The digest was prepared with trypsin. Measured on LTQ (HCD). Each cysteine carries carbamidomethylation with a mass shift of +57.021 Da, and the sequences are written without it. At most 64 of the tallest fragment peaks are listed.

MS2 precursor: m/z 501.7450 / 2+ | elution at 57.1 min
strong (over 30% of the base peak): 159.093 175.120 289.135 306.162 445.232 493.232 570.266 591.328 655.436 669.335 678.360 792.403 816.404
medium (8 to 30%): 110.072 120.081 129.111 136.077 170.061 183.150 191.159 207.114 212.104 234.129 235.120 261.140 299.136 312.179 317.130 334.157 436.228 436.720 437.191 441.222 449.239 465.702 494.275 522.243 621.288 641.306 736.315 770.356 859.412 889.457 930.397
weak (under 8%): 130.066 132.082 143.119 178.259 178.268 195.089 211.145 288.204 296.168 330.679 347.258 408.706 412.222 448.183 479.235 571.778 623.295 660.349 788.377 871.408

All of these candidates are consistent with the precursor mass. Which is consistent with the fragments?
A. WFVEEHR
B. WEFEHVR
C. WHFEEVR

A, sequence WFVEEHR. Count of matched b and y ions: 8 for A, 3 for B and 3 for C.

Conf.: 99%
Peak assignments:
175.120 y1
312.179 y2
441.222 y3
570.266 y4
669.335 y5
816.404 y6
408.706 y6(2+)
334.157 b2
306.162 a2
493.232 parent-17(2+)
110.072 H immonium
120.081 F immonium
159.093 W immonium
Another precursor seems to contribute: LPNSPGVYR, charge 2, m/z 501.77; its peaks: b2 211.145, b4 412.222, y4 494.275, y5 591.328, y6 678.360, y7 792.403, y8 889.457